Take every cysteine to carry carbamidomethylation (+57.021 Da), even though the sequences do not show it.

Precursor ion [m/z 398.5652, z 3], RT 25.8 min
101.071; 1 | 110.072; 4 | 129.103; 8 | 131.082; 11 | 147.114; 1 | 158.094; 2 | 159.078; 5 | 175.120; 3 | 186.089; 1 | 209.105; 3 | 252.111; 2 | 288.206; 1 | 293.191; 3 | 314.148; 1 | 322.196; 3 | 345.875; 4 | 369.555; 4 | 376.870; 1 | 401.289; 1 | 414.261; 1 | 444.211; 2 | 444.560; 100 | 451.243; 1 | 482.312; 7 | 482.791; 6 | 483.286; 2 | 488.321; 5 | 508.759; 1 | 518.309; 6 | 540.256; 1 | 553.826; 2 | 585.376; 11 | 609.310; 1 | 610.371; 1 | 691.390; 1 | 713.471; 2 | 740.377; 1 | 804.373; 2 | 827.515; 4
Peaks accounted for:
585.376 y5
131.082 a2
482.791 y8++
518.309 y9++
159.078 b2
488.321 y4
827.515 y7
369.555 y10+++
110.072 imm(H)
345.875 y9+++
293.191 y5++
322.196 y8+++
175.120 y1
713.471 y6
158.094 y1-NH3
553.826 y10++
451.243 internal AHNK
288.206 y2
414.261 y7++
401.289 y3
609.310 b6
Hits:
1. SAAHNKPSLIR, 99%
Modifications: none; Calculated mass: 1192.6677 Da; Precursor mass error: +5.1 ppm; Cleavages seen: 10 of 10; Protein: Cullin-associated NEDD8-dissociated protein 1 (CAND1, Q86VP6); Position in protein: 1032-1042; Protein's organism: Homo sapiens; Measured neutral mass: 1192.674 Da; Order taken from the database: none

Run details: The specimen is from Homo sapiens. Fragmentation mode: HCD.